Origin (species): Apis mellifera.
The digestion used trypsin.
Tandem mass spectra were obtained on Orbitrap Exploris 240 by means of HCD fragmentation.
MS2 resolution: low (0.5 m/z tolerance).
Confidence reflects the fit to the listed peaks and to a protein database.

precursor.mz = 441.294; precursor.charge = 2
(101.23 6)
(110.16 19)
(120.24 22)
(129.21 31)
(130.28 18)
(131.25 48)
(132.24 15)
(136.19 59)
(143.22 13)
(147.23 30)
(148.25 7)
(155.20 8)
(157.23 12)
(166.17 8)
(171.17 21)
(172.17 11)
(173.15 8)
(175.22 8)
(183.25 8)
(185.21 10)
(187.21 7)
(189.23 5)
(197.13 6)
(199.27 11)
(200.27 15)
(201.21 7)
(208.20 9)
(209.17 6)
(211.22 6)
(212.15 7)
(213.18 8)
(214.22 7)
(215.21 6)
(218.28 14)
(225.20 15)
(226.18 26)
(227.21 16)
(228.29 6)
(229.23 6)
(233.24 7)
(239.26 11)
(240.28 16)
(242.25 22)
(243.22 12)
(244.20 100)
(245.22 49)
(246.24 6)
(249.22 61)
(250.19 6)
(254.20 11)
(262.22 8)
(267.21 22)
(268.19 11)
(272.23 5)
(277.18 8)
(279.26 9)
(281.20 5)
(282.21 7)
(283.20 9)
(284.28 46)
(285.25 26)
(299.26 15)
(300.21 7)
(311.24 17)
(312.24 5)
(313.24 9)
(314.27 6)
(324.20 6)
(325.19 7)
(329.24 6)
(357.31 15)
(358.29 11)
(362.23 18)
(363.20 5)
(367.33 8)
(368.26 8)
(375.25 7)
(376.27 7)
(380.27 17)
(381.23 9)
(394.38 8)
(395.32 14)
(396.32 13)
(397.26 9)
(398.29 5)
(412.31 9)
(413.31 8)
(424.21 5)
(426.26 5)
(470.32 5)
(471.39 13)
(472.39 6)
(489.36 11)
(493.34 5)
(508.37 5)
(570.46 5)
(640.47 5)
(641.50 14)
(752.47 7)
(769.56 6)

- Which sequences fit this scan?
  LIANIIPK
Chance of being right: 0.95
Lower-ranked matches: none

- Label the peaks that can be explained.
  y1-H2O 129.21 | y1 147.23 | a2 199.27 | y2-H2O 226.18 | y2 244.20 | y3 357.31 | b4-H2O 394.38 | b4-NH3 395.32 | b4 412.31 | y4 470.32 | b5-NH3 508.37

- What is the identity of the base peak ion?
  Ion y2 is the peak at m/z 244.20: the last 2 residues (PK), charge 1+.